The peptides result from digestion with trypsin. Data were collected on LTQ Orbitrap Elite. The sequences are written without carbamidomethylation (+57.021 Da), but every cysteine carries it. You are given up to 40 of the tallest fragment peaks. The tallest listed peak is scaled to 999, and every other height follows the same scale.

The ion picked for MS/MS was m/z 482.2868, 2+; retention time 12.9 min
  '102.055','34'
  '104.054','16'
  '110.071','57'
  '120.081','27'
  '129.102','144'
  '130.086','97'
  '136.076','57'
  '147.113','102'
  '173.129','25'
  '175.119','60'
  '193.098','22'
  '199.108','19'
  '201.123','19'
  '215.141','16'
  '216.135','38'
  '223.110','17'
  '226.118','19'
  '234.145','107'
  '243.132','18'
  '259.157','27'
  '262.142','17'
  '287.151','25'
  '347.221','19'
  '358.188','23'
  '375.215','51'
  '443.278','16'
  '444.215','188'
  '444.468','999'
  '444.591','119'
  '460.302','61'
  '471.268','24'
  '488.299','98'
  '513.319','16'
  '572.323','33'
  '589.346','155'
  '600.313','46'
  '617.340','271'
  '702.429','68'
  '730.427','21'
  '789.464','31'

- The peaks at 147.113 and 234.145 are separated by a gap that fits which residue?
  The difference is 87.032, which corresponds to serine (S), residue mass 87.032.

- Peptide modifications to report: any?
  None.

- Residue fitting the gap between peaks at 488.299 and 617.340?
  Spacing 129.041 -> glutamate (E), residue mass 129.043.

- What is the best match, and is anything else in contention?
  RFALELSK - 99%

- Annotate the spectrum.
  147.113 → y1
234.145 → y2
375.215 → b3
488.299 → b4
617.340 → b5
730.427 → b6
129.102 → y1-H2O
130.086 → y1-NH3
216.135 → y2-H2O
287.151 → b2-NH3
358.188 → b3-NH3
471.268 → b4-NH3
600.313 → b5-NH3
347.221 → a3
460.302 → a4
589.346 → a5
702.429 → a6
102.055 → Imm-E
120.081 → Imm-F